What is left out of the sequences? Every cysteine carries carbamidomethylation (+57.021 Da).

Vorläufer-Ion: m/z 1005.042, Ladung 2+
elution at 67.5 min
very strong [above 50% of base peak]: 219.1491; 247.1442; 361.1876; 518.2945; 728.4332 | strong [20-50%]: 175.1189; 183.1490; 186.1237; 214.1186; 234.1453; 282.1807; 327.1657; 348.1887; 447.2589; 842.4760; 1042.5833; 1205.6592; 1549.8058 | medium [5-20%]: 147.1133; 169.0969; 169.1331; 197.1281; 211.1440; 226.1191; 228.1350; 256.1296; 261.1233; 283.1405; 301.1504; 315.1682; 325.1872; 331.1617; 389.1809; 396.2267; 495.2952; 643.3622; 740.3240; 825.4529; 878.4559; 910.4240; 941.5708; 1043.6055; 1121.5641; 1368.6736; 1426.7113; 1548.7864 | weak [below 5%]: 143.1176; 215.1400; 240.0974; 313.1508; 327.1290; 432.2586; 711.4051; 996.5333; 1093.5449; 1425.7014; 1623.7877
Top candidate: FVNVSGSLYTVNPIAVNSK
Assignment confidence: 99%
PTMs: none; Formula: C91H145N23O28; Monoisotopic mass: 2008.0629 Da; Cleavages seen: 11 of 18; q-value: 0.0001; Precursor neutral mass: 2008.069 Da
Peak annotations: y(1) 147.1133, y(2) 234.1453, y(3) 348.1887, y(4) 447.2589, y(5) 518.2945, y(7) 728.4332, y(8) 842.4760, y(10) 1042.5833, y(11) 1205.6592, b(2) 247.1442, b(3) 361.1876, y(3)-17 331.1617, y(7)-17 711.4051, y(8)-17 825.4529, a(2) 219.1491, p-17^2 996.5333, internal-PI-28 183.1490, internal-VN-28 186.1237, internal-PI 211.1440, internal-VN 214.1186, internal-PIA 282.1807, internal-NVS-18 283.1405, internal-NVS 301.1504, internal-TVN 315.1682, internal-NPI 325.1872, internal-NPIA 396.2267, internal-PIAVN 495.2952

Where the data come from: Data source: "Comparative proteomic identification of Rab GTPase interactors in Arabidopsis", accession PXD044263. The sample material stems from Arabidopsis thaliana. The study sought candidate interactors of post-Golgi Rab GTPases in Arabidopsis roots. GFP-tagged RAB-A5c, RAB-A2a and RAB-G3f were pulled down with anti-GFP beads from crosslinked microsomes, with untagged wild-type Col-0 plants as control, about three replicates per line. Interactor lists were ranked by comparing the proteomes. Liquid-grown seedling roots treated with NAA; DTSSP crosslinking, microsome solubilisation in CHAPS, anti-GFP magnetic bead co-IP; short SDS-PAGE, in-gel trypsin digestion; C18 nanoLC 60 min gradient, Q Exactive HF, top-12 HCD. Enzymatic digestion was performed using trypsin.